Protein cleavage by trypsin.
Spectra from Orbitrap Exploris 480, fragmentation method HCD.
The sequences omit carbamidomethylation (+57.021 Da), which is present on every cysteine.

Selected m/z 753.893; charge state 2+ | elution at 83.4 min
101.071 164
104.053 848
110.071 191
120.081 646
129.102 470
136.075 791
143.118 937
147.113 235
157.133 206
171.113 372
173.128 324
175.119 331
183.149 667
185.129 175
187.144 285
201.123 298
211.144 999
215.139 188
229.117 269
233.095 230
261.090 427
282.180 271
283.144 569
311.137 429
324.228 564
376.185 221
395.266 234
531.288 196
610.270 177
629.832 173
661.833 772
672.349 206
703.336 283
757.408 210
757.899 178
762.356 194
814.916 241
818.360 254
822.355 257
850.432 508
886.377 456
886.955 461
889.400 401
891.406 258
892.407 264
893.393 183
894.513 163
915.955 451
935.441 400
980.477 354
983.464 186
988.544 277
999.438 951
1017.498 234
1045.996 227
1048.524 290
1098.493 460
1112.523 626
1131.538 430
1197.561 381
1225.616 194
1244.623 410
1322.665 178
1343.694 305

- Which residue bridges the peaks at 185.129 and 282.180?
  They sit 97.051 apart, and that matches proline (P) (residue mass 97.053).

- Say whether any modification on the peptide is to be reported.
  Yes, the peptide bears oxidation on M8.

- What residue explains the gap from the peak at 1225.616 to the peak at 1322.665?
  The peaks are 97.049 apart, matching proline (P) with residue mass 97.053.

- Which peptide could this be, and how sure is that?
  IAPLIIEM[Oxidation]GCFAR (98%)

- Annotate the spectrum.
  y1: 175.119
y5: 610.270
y8: 999.438
y9: 1112.523
y10: 1225.616
y11: 1322.665
y11^2: 661.833
b2: 185.129
b3: 282.180
b4: 395.266
y7-CH4SO: 822.355
y8-CH4SO: 935.441
y9-CH4SO: 1048.524
y11-CH4SO^2: 629.832
a2: 157.133
internal-PLI: 324.228
Imm-M: 104.053
Imm-F: 120.081
Further peaks fit a co-eluting peptide: GIMEMADGIVINKADGDNLER, 3+, precursor 754.36. Ions: b2 171.113, y4 531.288, y6 703.336, y7 818.360, y8 889.400, y9 1017.498, y10 1131.538, y11 1244.623, y12 1343.694